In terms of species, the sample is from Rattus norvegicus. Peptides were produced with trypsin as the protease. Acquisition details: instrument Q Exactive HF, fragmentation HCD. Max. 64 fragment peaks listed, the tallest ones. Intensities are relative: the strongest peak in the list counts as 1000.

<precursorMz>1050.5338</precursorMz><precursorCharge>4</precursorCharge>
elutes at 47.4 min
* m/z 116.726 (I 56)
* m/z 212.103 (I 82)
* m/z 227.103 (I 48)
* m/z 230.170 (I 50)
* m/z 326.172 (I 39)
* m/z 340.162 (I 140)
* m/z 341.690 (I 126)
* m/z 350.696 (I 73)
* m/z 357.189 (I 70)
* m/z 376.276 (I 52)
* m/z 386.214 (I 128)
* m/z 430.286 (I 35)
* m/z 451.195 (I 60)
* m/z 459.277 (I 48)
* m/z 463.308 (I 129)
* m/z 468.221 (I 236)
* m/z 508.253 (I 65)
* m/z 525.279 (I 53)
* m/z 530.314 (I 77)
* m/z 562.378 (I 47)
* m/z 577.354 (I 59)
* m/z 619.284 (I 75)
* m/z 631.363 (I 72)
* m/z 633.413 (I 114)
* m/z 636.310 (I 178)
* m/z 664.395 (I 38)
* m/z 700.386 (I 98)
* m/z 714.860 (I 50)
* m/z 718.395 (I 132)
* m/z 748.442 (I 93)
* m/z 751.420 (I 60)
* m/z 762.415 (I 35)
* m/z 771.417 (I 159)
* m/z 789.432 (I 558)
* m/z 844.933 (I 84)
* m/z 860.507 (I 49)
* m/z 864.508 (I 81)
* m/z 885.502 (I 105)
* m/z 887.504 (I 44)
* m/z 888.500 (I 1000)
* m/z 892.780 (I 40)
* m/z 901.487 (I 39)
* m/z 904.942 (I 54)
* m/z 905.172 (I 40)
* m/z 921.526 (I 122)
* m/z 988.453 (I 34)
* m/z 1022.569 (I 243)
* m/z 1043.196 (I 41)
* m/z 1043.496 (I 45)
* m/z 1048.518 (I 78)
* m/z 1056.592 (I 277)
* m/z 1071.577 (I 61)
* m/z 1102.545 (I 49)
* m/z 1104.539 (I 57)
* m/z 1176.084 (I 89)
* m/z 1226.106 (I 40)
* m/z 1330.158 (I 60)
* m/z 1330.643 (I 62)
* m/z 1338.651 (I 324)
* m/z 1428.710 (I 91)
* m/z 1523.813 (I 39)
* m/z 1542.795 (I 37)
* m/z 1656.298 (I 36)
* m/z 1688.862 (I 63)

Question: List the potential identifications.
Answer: (+229.16)-SAAATSAVPAPNQQPEVFC(+57.02)NQIFINNEWHDAVSK(+229.16) (firm, 99%)

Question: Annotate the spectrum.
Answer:
212.103 int(PN)
227.103 int(PE)
230.170 tag ion
326.172 int(PEV)
340.162 int(PNQ)
376.276 y_1
459.277 b_3
463.308 y_2
468.221 int(PNQQ)
508.253 int(PAPNQ)
530.314 b_4
562.378 y_3
631.363 b_5
633.413 y_4
636.310 int(PAPNQQ)
700.386 b_6-H2O
714.860 y_10²⁺
718.395 b_6
748.442 y_5
771.417 b_7-H2O
789.432 b_7
844.933 y_12²⁺
860.507 a_8
885.502 y_6
888.500 b_8
892.780 y_20³⁺
1048.518 y_24³⁺
1056.592 b_10
1071.577 y_7
1102.545 y_16²⁺
1104.539 y_26³⁺
1176.084 y_17²⁺
1330.158 y_20-NH3²⁺
1338.651 y_20²⁺
1428.710 y_10
1523.813 b_14
1656.298 y_26²⁺
1688.862 y_12

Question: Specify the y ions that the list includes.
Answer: y1, y2, y3, y4, y5, y6, y7, y10, y12, y16, y17, y20, y24 and y26.

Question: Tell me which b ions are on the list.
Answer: b3, b4, b5, b6, b7, b8, b10 and b14.

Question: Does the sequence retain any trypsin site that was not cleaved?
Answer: Zero missed sites.